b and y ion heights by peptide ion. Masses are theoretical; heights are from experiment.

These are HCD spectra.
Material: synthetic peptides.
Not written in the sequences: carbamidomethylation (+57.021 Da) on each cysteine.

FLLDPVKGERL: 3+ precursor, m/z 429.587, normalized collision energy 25
261.160 , 0.13 "b2"
301.685 , 0.02 "y5^2"
399.745 , 0.67 "y7^2"
457.259 , 0.18 "y8^2"
474.267 , 0.08 "y4"
489.271 , 0.03 "b4"
513.801 , 1.00 "y9^2"
570.343 , 0.42 "y10^2"
602.362 , 0.08 "y5"
701.430 , 0.01 "y6"
798.483 , 0.05 "y7"
913.510 , 0.01 "y8"

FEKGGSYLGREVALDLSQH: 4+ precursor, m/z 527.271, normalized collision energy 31
156.077 , 1.00 "y1"
186.087 , 0.02 "y3^2"
242.629 , 0.09 "y4^2"
277.118 , 0.16 "b2"
284.135 , 0.10 "y2"
356.685 , 0.06 "y6^2"
371.167 , 0.84 "y3"
385.179 , 0.02 "b7^2"
405.213 , 0.05 "b3"
408.872 , 0.09 "b11^3"
441.721 , 0.01 "b8^2"
441.895 , 0.05 "b12^3"
462.235 , 0.04 "b4"
484.251 , 0.48 "y4"
519.256 , 0.03 "b5"
548.283 , 0.03 "b10^2"
599.278 , 0.88 "y5"
606.288 , 0.11 "b6"
610.655 , 0.06 "y17^3"
612.820 , 0.78 "y11^2"
653.669 , 0.02 "y18^3"
662.338 , 0.51 "b12^2"
669.362 , 0.23 "y12^2"
697.857 , 1.00 "b13^2"
712.362 , 0.15 "y6"
750.894 , 0.03 "y13^2"
754.399 , 0.10 "b14^2"
769.352 , 0.22 "b7"
783.400 , 0.03 "y7"
811.912 , 0.31 "b15^2"
851.431 , 0.02 "y16^2"
882.436 , 0.01 "b8"

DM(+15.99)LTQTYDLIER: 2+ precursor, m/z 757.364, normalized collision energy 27
175.119 , 0.08 "y1"
263.070 , 1.00 "b2"
304.162 , 0.15 "y2"
376.154 , 0.28 "b3"
417.246 , 0.11 "y3"
477.201 , 0.22 "b4"
519.267 , 0.01 "y8^2"
530.330 , 0.13 "y4"
569.791 , 0.01 "y9^2"
605.260 , 0.03 "b5"
626.333 , 0.02 "y10^2"
645.357 , 0.15 "y5"
706.308 , 0.05 "b6"
808.420 , 0.28 "y6"
909.468 , 0.46 "y7"
1037.526 , 0.44 "y8"
1138.574 , 0.57 "y9"
1251.658 , 0.29 "y10"

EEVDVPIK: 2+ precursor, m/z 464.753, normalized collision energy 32
147.113 , 0.22 "y1"
259.092 , 0.09 "b2"
260.197 , 0.07 "y2"
335.710 , 0.03 "y6^2"
357.250 , 1.00 "y3"
456.318 , 0.32 "y4"
473.188 , 0.01 "b4"
571.345 , 0.45 "y5"
670.413 , 0.31 "y6"
799.456 , 0.03 "y7"

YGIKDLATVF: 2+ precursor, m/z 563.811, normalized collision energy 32
166.086 , 1.00 "y1"
221.092 , 0.07 "b2"
265.155 , 0.24 "y2"
334.176 , 0.03 "b3"
431.737 , 0.05 "b8^2"
462.271 , 0.03 "b4"
577.298 , 0.11 "b5"
690.382 , 0.22 "b6"
761.419 , 0.32 "b7"
862.467 , 0.75 "b8"
961.535 , 0.16 "b9"

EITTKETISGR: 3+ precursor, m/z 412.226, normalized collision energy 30
160.090 , 0.03 "y3^2"
175.119 , 0.10 "y1"
216.632 , 0.02 "y4^2"
232.140 , 0.10 "y2"
243.134 , 0.02 "b2"
267.156 , 0.01 "y5^2"
319.172 , 1.00 "y3"
395.725 , 0.19 "y7^2"
432.257 , 0.23 "y4"
446.248 , 0.12 "y8^2"
496.772 , 0.26 "y9^2"
533.304 , 0.27 "y5"
553.314 , 0.02 "y10^2"
662.347 , 0.33 "y6"
790.442 , 0.11 "y7"

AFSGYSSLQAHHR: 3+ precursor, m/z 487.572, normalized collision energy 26
175.119 , 0.03 "y1"
219.113 , 0.12 "b2"
306.145 , 0.02 "b3"
312.178 , 0.04 "y2"
424.728 , 0.02 "y7^2"
449.237 , 0.04 "y3"
468.244 , 0.12 "y8^2"
520.274 , 0.04 "y4"
549.776 , 0.08 "y9^2"
578.286 , 0.18 "y10^2"
621.802 , 1.00 "y11^2"
648.332 , 0.05 "y5"
695.337 , 0.05 "y12^2"
761.417 , 0.01 "y6"
848.449 , 0.02 "y7"
935.481 , 0.03 "y8"

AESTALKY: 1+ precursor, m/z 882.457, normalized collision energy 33
201.087 , 0.38 "b2"
288.119 , 0.25 "b3"
310.176 , 1.00 "y2"
389.167 , 0.26 "b4"
423.260 , 0.34 "y3"
460.204 , 0.67 "b5"
494.297 , 0.16 "y4"
573.288 , 0.20 "b6"
595.345 , 0.06 "y5"
682.377 , 0.17 "y6"
701.383 , 0.06 "b7"

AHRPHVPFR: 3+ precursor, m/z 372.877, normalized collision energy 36
175.119 , 0.68 "y1"
209.103 , 0.21 "b2"
210.124 , 0.07 "y3^2"
300.162 , 0.12 "b5^2"
322.187 , 0.18 "y2"
328.187 , 0.02 "y5^2"
365.204 , 0.18 "b3"
419.240 , 1.00 "y3"
454.764 , 0.06 "y7^2"
518.309 , 0.15 "y4"
523.294 , 0.04 "y8^2"
599.316 , 0.35 "b5"
655.367 , 0.05 "y5"
752.420 , 0.12 "y6"

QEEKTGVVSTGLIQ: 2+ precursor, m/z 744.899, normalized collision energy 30
147.076 , 1.00 "y1"
258.108 , 0.09 "b2"
260.160 , 0.73 "y2"
373.245 , 0.02 "y3"
387.151 , 0.04 "b3"
430.266 , 0.05 "y4"
531.314 , 0.03 "y5"
558.780 , 0.25 "b11^2"
615.322 , 0.13 "b12^2"
618.346 , 0.04 "y6"
671.864 , 0.03 "b13^2"
673.315 , 0.06 "b6"
717.414 , 0.04 "y7"
772.384 , 0.11 "b7"
871.452 , 0.13 "b8"
1116.553 , 0.16 "b11"
1229.637 , 0.24 "b12"
1231.689 , 0.03 "y12"
1342.721 , 0.10 "b13"

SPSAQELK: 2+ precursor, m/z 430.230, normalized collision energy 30
147.113 , 0.21 "y1"
185.092 , 0.38 "b2"
260.197 , 0.28 "y2"
272.124 , 0.05 "b3"
343.161 , 0.01 "b4"
386.714 , 0.84 "y7^2"
389.239 , 0.08 "y3"
471.220 , 0.02 "b5"
517.298 , 0.11 "y4"
588.335 , 0.29 "y5"
600.262 , 0.03 "b6"
675.367 , 1.00 "y6"
772.420 , 0.09 "y7"

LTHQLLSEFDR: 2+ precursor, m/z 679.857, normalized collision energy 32
175.119 , 0.33 "y1"
215.139 , 0.04 "b2"
352.198 , 0.26 "b3"
437.214 , 0.13 "y3"
480.257 , 0.27 "b4"
566.257 , 0.08 "y4"
572.791 , 1.00 "y9^2"
593.341 , 0.15 "b5"
623.315 , 0.19 "y10^2"
653.289 , 0.40 "y5"
706.425 , 0.06 "b6"
766.373 , 0.58 "y6"
879.457 , 0.93 "y7"
1007.516 , 0.86 "y8"
1144.575 , 0.15 "y9"
1184.595 , 0.01 "b10"
1245.622 , 0.02 "y10"

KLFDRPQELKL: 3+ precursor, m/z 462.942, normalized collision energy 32
132.102 , 0.41 "y1"
242.186 , 0.25 "b2"
260.197 , 0.47 "y2"
373.281 , 0.12 "y3"
442.272 , 0.09 "y7^2"
443.251 , 0.06 "b7^2"
504.282 , 0.06 "b4"
507.772 , 0.37 "b8^2"
564.314 , 0.37 "b9^2"
573.319 , 1.00 "y9^2"
628.362 , 0.12 "b10^2"
629.861 , 0.62 "y10^2"
660.383 , 0.03 "b5"
727.435 , 0.03 "y6"
885.494 , 0.06 "b7"
1014.537 , 0.37 "b8"
1127.621 , 0.19 "b9"
1145.631 , 0.06 "y9"